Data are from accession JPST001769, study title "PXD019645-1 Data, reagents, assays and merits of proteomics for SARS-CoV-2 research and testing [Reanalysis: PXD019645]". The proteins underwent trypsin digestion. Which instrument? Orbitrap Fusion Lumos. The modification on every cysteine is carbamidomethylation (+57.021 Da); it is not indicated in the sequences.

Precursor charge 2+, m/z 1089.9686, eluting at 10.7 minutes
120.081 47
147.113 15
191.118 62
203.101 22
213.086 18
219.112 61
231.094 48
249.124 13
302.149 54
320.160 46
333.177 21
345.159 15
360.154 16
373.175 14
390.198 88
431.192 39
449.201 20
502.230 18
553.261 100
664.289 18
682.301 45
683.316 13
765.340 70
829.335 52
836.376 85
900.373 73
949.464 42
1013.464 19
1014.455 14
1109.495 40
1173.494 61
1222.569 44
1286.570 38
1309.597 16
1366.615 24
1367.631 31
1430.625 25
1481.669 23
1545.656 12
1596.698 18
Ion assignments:
y1 147.11
y3 333.18
y4 390.20
y5 553.26
y6 682.30
y7 829.34
y8 900.37
y9 1013.46
y10 1173.49
y11 1286.57
y13 1430.63
y14 1545.66
b2 219.11
b3 320.16
b4 449.20
y4-NH3 373.18
y6-H2O 664.29
y7-CH4SO 765.34
y8-CH4SO 836.38
y9-CH4SO 949.46
y10-CH4SO 1109.50
y11-CH4SO 1222.57
b3-H2O 302.15
b4-H2O 431.19
b5-H2O 502.23
a2 191.12
internal FT 249.12
internal CLA 345.16
F immonium 120.08
Match: AFTEANDGSLCLAM(+15.99)EYGGEK
How sure: 0.99
Could also be: -
Modified residues: oxidation on M14
Formula: C91H139N23O35S2
Precursor error: -0.9 ppm
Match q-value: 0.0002
Residues the ladder does not order: A1-F2, A5-N6, G8-S9, G18-E19